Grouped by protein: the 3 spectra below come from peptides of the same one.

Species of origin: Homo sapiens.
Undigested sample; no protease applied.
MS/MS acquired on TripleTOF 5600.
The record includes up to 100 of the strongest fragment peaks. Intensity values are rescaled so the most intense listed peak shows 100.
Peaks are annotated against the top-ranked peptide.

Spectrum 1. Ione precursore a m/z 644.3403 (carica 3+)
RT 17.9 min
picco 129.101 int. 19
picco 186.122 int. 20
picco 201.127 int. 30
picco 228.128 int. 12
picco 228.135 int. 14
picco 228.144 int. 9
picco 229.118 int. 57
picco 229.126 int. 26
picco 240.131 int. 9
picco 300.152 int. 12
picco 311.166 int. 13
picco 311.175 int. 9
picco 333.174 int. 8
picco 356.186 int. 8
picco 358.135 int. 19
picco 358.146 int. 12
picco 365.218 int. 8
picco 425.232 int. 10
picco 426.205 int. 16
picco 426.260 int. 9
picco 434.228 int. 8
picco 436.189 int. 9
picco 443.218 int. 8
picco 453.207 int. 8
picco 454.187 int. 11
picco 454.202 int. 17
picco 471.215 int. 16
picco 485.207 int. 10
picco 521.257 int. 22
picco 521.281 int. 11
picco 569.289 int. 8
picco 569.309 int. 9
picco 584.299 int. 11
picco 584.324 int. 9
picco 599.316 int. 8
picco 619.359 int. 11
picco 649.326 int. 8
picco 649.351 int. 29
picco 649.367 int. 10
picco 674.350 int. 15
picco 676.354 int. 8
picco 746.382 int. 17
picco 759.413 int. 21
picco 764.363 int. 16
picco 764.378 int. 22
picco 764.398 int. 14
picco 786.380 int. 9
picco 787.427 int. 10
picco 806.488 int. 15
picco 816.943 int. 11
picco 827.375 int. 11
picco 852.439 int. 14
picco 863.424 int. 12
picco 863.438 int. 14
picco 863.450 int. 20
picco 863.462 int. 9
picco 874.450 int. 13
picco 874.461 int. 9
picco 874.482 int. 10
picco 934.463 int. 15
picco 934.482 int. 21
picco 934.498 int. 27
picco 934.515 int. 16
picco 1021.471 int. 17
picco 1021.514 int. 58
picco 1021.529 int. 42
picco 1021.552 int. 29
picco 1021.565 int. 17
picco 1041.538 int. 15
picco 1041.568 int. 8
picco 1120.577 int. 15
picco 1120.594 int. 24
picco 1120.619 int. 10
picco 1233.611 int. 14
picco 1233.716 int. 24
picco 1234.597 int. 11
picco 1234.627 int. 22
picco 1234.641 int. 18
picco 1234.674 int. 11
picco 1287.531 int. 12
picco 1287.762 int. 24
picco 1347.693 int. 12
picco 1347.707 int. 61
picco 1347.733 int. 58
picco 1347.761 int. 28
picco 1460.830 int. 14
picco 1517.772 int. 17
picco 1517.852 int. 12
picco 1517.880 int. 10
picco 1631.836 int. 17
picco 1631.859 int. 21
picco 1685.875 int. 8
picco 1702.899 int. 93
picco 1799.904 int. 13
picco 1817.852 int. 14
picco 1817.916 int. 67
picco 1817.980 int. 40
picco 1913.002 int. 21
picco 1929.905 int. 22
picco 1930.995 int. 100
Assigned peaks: 201.127 a2 | 229.118 b2 | 300.152 b3 | 333.174 y3 | 358.135 int(DANG) | 434.228 y4 | 453.207 b5-H2O | 454.187 b5-NH3 | 471.215 b5 | 521.257 y5 | 584.299 b6 | 649.351 y6 | 674.350 y13^2 | 759.413 y15^2 | 764.378 y7 | 863.450 y8 | 934.482 y9 | 1021.514 y10 | 1120.577 y11 | 1234.627 y12 | 1347.707 y13 | 1631.859 y16 | 1685.875 y17-NH3 | 1702.899 y17 | 1799.904 y18-H2O | 1817.916 y18 | 1930.995 prec
Plausible peptides:
1. IDANGILNVSAVDKSTGKE - very high

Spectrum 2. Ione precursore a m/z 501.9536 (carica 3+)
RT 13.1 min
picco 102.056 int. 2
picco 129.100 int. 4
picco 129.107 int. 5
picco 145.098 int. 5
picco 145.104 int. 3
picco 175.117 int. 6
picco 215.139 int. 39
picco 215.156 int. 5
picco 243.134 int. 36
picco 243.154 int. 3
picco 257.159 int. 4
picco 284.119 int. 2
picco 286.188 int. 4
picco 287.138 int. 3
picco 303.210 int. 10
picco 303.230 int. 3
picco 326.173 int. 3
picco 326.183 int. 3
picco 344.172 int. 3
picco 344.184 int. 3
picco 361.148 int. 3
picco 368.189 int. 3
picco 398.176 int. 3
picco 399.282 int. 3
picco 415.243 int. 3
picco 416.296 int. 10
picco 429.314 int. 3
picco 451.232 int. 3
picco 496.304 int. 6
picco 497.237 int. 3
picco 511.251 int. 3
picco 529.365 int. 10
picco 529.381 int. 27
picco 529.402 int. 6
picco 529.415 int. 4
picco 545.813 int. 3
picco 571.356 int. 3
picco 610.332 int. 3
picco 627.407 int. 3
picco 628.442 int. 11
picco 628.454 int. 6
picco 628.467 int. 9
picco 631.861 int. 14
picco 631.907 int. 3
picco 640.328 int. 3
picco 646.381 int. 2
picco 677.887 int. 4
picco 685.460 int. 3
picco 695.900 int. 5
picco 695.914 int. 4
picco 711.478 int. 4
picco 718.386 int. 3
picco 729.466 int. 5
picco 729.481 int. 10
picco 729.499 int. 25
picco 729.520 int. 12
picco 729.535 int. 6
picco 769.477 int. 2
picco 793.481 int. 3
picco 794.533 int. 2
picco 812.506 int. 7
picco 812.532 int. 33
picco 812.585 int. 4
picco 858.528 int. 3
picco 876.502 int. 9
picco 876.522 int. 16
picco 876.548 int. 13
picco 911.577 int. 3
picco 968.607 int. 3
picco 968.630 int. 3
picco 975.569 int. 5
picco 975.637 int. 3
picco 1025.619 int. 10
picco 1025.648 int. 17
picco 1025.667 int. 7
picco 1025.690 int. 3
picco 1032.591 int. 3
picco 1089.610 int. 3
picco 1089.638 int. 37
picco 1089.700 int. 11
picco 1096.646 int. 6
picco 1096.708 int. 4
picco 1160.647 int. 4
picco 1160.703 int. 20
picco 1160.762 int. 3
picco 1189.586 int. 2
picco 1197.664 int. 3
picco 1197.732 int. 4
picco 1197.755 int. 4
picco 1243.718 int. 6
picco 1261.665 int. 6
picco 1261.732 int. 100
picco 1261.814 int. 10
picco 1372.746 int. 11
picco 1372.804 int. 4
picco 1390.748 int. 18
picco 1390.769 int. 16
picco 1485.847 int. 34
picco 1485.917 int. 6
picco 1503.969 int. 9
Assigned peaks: 102.056 Imm-E | 175.117 y1 | 215.139 a2 | 243.134 b2 | 286.188 y2-NH3 | 303.210 y2 | 326.173 b3-H2O | 344.184 b3 | 416.296 y3 | 511.251 b6-H2O | 529.381 y4 | 628.454 y5 | 695.900 y13^2 | 711.478 y6-H2O | 729.499 y6 | 812.532 y7-CH4SO | 858.528 y7-H2O | 876.522 y7 | 968.630 y9-CH4SO | 1025.648 y10-CH4SO | 1089.638 y10 | 1160.703 y11 | 1197.732 y12-CH4SO | 1243.718 y12-H2O | 1261.732 y12 | 1372.746 y13-H2O | 1390.769 y13
Plausible peptides:
1. IETAGGVM[Oxidation]TVLIKR - very high

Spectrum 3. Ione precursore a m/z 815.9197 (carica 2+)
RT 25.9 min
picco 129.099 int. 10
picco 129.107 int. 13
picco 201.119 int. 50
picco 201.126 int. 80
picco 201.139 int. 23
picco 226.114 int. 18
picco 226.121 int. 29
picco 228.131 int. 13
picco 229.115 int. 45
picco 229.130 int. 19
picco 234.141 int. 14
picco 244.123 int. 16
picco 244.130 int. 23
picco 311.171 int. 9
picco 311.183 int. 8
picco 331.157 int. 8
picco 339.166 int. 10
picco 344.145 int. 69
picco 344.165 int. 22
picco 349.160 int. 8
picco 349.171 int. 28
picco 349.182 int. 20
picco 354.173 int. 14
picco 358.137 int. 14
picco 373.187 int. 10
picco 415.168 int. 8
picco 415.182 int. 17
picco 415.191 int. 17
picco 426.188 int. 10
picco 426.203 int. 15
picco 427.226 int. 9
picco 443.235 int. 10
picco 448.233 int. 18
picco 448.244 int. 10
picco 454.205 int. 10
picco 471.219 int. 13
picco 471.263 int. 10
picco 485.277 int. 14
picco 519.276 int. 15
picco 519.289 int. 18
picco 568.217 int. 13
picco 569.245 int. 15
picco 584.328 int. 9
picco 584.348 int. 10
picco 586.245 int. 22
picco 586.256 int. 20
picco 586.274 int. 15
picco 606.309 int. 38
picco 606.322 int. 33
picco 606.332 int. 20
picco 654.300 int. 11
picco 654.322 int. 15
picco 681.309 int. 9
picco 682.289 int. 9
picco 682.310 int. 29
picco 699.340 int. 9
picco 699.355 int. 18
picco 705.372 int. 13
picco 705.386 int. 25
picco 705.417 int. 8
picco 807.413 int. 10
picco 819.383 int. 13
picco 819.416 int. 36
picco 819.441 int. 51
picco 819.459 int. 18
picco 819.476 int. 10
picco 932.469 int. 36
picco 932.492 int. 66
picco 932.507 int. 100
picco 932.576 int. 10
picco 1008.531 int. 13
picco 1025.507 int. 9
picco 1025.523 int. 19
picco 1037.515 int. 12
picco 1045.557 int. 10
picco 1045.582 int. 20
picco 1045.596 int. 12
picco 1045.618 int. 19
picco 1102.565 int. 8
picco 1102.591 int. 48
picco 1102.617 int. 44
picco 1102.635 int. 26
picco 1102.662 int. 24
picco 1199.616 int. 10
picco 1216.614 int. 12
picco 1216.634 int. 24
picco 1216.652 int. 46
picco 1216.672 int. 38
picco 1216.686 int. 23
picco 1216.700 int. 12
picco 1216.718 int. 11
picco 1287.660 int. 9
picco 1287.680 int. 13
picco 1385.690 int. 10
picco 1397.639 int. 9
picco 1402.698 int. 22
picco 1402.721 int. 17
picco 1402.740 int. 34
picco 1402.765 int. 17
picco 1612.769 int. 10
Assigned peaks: 201.126 a2 | 229.115 b2 | 234.141 y2 | 331.157 y3-H2O | 344.145 b3 | 349.171 y3 | 358.137 int(DANG) | 415.182 b4 | 448.244 y4 | 519.276 y5 | 586.245 b6 | 606.309 y6 | 681.309 b7-H2O | 682.310 b7-NH3 | 699.340 b7 | 705.372 y7 | 807.413 prec-NH3^2 | 819.416 y8 | 932.507 y9 | 1025.523 b10 | 1045.582 y10 | 1102.617 y11 | 1199.616 y12-NH3 | 1216.652 y12 | 1287.680 y13 | 1385.690 y14-NH3 | 1402.721 y14
Plausible peptides:
1. DIDANGILNVSAVDKS - very high

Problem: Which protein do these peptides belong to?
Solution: Heat shock cognate 71 kDa protein (HSPA8, P11142).

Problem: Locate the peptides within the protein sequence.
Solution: IETAGGVMTVLIKR (403-416), DIDANGILNVSAVDKS (479-494), IDANGILNVSAVDKSTGKE (480-498).

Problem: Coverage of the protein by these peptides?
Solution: 34/646 residues (5%).